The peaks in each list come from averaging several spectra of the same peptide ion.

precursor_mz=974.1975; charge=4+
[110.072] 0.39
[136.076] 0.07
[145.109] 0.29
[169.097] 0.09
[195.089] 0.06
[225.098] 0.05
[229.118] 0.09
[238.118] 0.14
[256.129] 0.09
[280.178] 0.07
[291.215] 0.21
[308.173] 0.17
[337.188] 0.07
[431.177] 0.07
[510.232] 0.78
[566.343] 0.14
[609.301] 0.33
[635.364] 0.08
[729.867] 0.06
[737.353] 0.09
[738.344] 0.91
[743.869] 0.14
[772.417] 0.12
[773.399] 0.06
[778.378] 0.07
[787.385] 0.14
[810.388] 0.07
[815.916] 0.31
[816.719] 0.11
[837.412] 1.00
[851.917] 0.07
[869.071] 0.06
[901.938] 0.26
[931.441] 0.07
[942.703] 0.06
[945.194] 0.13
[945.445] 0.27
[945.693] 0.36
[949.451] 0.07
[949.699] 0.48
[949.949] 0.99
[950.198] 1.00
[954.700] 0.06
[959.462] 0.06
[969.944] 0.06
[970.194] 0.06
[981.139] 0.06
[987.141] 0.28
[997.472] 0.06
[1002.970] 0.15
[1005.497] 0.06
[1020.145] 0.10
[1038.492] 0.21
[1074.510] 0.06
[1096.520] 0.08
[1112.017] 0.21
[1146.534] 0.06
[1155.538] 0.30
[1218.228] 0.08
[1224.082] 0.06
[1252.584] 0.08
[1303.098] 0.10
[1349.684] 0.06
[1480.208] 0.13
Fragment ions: 110.072 imm. H, 136.076 imm. Y, 145.109 tag ion, 169.097 int. PA, 195.089 int. GH, 225.098 int. HS, 229.118 int. VE, 238.118 int. PAS-H2O, 256.129 int. PAS, 280.178 a1, 291.215 y1, 308.173 b1, 431.177 int. SDVE, 510.232 b3, 566.343 y3, 609.301 b4, 635.364 y4-H3PO4, 738.344 b5, 743.869 b13++, 772.417 y5-H3PO4, 778.378 b14-H2O++, 787.385 b14++, 815.916 y13-H3PO4++, 837.412 b6, 851.917 b15-H2O++, 901.938 y15-H3PO4++, 949.699 precursor-H3PO4++++, 949.949 precursor-H3PO4++++ M+1, 950.198 precursor-H3PO4++++ M+2, 959.462 y16-H3PO4++, 969.944 precursor-NH3++++, 970.194 precursor-NH3++++ M+1, 997.472 b18++, 1002.970 y17-H3PO4++, 1005.497 b8, 1038.492 y18-H3PO4++, 1112.017 y19-H3PO4++, 1252.584 y22-H3PO4++, 1303.098 y23-H3PO4++, 1349.684 b12, 1480.208 y27-H3PO4++
Proposed peptide: (itraq4)-YSDVEVPASVTGHSFASDGDSGTC(cam)SPLRHS(ph)FQK(itraq4)
Chance of being right: 65%
Not ruled out: (itraq4)-YSDVEVPASVTGHSFASDGDS(ph)GTC(cam)SPLRHSFQK(itraq4) (25%); (itraq4)-YSDVEVPASVTGHSFASDGDSGTC(cam)S(ph)PLRHSFQK(itraq4) (5%)
The peaks do not settle the modification site.
From protein: Alpha-adducin (Add1, Q9QYC0)
Organism: Mus musculus

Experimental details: Sampled organism(s): Mus musculus. Acquired with HCD fragmentation.